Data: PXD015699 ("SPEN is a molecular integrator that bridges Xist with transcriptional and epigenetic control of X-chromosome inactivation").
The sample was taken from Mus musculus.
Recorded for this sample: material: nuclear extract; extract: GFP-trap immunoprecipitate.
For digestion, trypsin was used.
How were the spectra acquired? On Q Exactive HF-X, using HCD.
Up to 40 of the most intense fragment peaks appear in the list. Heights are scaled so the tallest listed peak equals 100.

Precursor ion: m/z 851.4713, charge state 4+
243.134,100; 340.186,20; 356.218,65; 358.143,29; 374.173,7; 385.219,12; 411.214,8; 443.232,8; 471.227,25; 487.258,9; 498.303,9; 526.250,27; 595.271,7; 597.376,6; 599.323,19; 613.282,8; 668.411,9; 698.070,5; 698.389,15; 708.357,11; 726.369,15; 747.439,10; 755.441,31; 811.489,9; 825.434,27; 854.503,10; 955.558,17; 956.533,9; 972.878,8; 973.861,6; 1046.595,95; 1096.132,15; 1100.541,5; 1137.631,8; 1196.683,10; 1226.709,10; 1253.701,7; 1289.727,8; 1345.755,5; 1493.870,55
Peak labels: y_3 +HTK (385.22), y_4 +L (498.30), y_5 +V (597.38), y_6 +A (668.41), y_7 +S (755.44), y_8 +V (854.50), y_9 +T (955.56), y_12 +SLA (1226.71), y_15 +PGI (1493.87), y_15^2 (747.44), y_16^2 +K (811.49), y_20^2 (1046.60), y_20^3 (698.07), y_21^2 +V (1096.13), y_24^2 +DSL (1253.70), y_26^2 +LA (1345.76), y_28^3 +PE (972.88), b_2 +IE (243.13), b_3 +I (356.22), b_4 +M (487.26), PEL internal (340.19), MPE internal (358.14), EIM internal (374.17), EIMP internal (471.23), PELAD internal (526.25), PMEIK internal (599.32), PELADS internal (613.28)
Match: IEIMPELADSLVPMEIKPGISLATVSAVLHTK, probability 99%
Mods: none; Precursor error: +0.2 ppm; Bond coverage: 17 of 31; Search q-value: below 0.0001; Protein match: Integrator complex subunit 9 (Ints9, Q8K114); Position in protein: 516-547; Measured neutral mass: 3401.856 Da